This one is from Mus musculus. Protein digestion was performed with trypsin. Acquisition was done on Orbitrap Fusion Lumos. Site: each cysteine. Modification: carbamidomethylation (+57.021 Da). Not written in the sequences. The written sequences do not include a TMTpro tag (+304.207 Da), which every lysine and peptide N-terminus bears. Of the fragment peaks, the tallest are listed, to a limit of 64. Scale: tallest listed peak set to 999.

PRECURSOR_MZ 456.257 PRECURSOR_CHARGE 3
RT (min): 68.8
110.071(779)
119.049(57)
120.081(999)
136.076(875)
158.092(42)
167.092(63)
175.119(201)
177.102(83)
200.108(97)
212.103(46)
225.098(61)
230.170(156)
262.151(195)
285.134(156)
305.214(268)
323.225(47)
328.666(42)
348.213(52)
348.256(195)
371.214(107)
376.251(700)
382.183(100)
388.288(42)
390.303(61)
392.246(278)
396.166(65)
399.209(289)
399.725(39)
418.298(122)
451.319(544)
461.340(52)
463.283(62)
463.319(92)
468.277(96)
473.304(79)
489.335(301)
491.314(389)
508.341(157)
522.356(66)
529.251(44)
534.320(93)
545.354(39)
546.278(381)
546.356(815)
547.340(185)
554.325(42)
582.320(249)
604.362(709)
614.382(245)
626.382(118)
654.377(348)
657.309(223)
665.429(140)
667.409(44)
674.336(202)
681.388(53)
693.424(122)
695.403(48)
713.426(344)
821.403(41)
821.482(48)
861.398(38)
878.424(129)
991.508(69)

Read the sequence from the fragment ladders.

The precursor's neutral mass is 1365.749 Da, given m/z 456.257 and charge 3+.

The y ions, taken from the C-terminus, build up from water plus a proton (19.018):
y1 175.119: +156.101 = R
y2 262.151: +87.032 = S
y3 399.209: +137.058 = H
y4 546.278: +147.069 = F
y5 674.336: +128.058 = Q
y6 821.403: +147.067 = F
y7 878.424: +57.021 = G
y8 991.508: +113.084 = L/I
Spacing between the final y ion and MH+: 375.25 = A with the terminal +304.21

b-ion series, N-terminus onward, starting at 1.007 (a proton):
b1 376.251: +375.244 = A with the terminal +304.21
b2 489.335: +113.084 = L/I
b3 546.356: +57.021 = G
b4 693.424: +147.068 = F
b5 821.482: +128.058 = Q

Peptide: ALGFQFHSR | calculated mass: 1365.748 Da. These steps cannot tell L from I.

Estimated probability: 99%
Fragment assignments:
110.071 imm H
120.081 imm F
158.092 y1-NH3
175.119 y1
200.108 y3^2
225.098 internal-HS
262.151 y2
285.134 internal-FH
305.214 intact tag
328.666 y5-H2O^2
348.256 a1
376.251 b1
382.183 y3-NH3
399.209 y3
461.340 a2
489.335 b2
529.251 y4-NH3
546.278 y4
546.356 b3
657.309 y5-NH3
665.429 a4
674.336 y5
693.424 b4
821.403 y6
821.482 b5
861.398 y7-NH3
878.424 y7
991.508 y8